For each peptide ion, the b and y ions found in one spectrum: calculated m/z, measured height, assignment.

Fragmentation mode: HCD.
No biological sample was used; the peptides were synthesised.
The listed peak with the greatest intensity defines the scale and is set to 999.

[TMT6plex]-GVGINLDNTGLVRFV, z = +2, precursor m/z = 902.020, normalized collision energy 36
265.155 80 y2
287.192 340 b1
386.260 350 b2
421.256 100 y3
443.282 340 b3
520.324 50 y4
556.366 270 b4
633.408 10 y5
670.409 290 b5
690.430 90 y6
769.946 260 b13²⁺
783.493 150 b6
791.477 70 y7
843.480 80 b14²⁺
898.520 629 b7
905.520 999 y8
1012.562 110 b8
1020.547 110 y9
1113.610 50 b9
1133.631 90 y10
1170.632 150 b10
1247.674 160 y11
1283.716 90 b11
1360.758 60 y12
1382.784 30 b12
1417.780 210 y13
1516.848 50 y14

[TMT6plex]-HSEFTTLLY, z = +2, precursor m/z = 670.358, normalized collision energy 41
182.081 100 y1
295.165 60 y2
365.690 280 b4²⁺
367.229 310 b1
416.214 50 b5²⁺
454.261 190 b2
466.737 20 b6²⁺
583.304 999 b3
730.372 390 b4
831.420 200 b5
886.456 20 y7
932.468 140 b6
1045.552 20 b7

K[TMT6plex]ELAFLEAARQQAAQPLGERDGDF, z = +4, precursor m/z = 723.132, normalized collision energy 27
166.086 120 y1
336.218 40 b4²⁺
409.752 160 b5²⁺
466.294 160 b6²⁺
487.308 80 b2
503.235 519 y9²⁺
530.816 120 b7²⁺
538.977 120 b12³⁺
562.656 200 b13³⁺
566.334 80 b8²⁺
586.335 40 b14³⁺
600.392 120 b3
601.853 40 b9²⁺
671.429 320 b4
679.903 160 b10²⁺
743.933 120 b11²⁺
795.327 320 y7
807.962 280 b12²⁺
818.497 240 b5
843.480 280 b13²⁺
870.471 40 b22³⁺
878.999 519 b14²⁺
908.411 120 y8
908.814 80 b23³⁺
915.448 40 y17²⁺
943.028 599 b15²⁺
979.969 160 y18²⁺
1005.464 999 y9
1036.511 80 y19²⁺
1133.522 80 y10